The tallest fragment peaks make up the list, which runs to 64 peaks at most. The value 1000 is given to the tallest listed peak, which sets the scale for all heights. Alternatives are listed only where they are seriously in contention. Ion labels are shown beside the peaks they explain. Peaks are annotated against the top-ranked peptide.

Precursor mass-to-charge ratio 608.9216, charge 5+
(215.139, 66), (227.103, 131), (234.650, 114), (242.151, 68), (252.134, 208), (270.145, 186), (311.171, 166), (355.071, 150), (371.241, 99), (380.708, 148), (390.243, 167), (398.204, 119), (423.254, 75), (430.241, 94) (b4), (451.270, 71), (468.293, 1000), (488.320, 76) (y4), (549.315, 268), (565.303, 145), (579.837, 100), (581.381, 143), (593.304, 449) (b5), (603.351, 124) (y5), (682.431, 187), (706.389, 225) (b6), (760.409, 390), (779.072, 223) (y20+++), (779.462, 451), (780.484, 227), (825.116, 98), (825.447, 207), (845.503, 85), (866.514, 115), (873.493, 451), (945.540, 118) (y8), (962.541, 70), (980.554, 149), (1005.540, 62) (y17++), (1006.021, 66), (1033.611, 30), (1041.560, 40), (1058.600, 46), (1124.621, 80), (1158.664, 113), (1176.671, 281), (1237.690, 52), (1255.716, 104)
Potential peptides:
- RTATYLPEVAKEQGWDHIQTIDSLLR | 90%
Mods: none
Calculated monoisotopic mass: 3039.5778 Da
Precursor mass error: -2.0 ppm
Share of listed intensity explained: 17%
Bonds covered: 7 of 25
Protein match: Nuclear protein AMMECR1 (Ammecr1, Q9JHT5)
Protein positions: 262-287
Species: Mus musculus
Probable second peptide in the scan: LAIHNPNLPATLPVNSPTLPPVR, charge 4, m/z 608.60; its peaks: 371.241: y3, 468.293: y4, 549.315: b5, 581.381: y5, 760.409: b7, 866.514: y8, 873.493: b8, 980.554: y9, 1176.671: y11, 1255.716: b12

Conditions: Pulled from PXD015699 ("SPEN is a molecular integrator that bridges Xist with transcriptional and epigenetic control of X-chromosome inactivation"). Taxon: Mus musculus. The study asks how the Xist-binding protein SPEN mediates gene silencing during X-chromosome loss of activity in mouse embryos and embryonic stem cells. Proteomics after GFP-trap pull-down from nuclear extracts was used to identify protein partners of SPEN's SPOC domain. Enzyme used for proteolysis: trypsin. For these measurements the instrument was Q Exactive HF-X and fragmentation was done by HCD.